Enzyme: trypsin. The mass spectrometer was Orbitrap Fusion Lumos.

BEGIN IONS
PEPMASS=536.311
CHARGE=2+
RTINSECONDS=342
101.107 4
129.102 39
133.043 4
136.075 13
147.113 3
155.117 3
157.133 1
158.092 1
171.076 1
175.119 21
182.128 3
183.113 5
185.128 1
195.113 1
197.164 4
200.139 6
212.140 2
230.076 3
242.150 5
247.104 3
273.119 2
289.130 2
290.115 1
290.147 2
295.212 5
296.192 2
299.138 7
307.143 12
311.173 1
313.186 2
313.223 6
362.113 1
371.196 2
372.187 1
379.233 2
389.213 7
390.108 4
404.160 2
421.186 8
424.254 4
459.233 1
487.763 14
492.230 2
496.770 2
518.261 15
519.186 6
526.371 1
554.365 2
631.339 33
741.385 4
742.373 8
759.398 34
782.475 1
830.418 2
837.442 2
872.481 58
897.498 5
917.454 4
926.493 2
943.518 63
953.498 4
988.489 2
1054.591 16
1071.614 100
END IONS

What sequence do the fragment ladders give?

Taking the precursor at m/z 536.311 with its charge of 2+, we get a neutral mass of 1070.607 Da.

y fragments, read from the C-terminus, starting with one water and one proton (19.018):
y1 175.119: +156.101 = R
y2 290.147: +115.028 = D
y3 389.213: +99.066 = V
y4 518.261: +129.048 = E
y5 631.339: +113.078 = L/I
y6 759.398: +128.059 = Q
y7 872.481: +113.083 = L/I
y8 943.518: +71.037 = A
Whole peptide (MH+) minus the last y ion: 128.10 = K

b ladder, read from the N-terminal end, beginning with a proton (1.007):
b2 200.139: +199.132 = a gap (could be A + K, in either order)
b3 313.223: +113.084 = L/I
b5 554.365: +241.142 = a gap (could be L/I + Q, in either order)
b7 782.475: +228.110 = a gap (could be D + L/I, or E + V, or M + P, in either order)
b8 897.498: +115.023 = D
Whole peptide (MH+, less water) minus the last b ion: 156.11 = R

For the matched peptide, KALQLEVDR, the calculated mass is 1070.608 Da. Caveat: nothing in these steps tells L from I.

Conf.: 99%
Peak annotations: y1 at 175.119; y2 at 290.147; y3 at 389.213; y4 at 518.261; y5 at 631.339; y6 at 759.398; y7 at 872.481; y8 at 943.518; b2 at 200.139; b3 at 313.223; b5 at 554.365; b7 at 782.475; b8 at 897.498; y1-NH3 at 158.092; y2-NH3 at 273.119; y3-NH3 at 372.187; y6-H2O at 741.385; y6-NH3 at 742.373; y6-H2O^2+ at 371.196; y8-NH3 at 926.493; b2-H2O at 182.128; b2-NH3 at 183.113; b3-H2O at 295.212; b3-NH3 at 296.192; b4-NH3 at 424.254; b4-H2O^2+ at 212.140; a1 at 101.107; a5 at 526.371; prec at 1071.614; int AL-CO at 157.133; int AL at 185.128; int LQ at 242.150; int ALQ at 313.186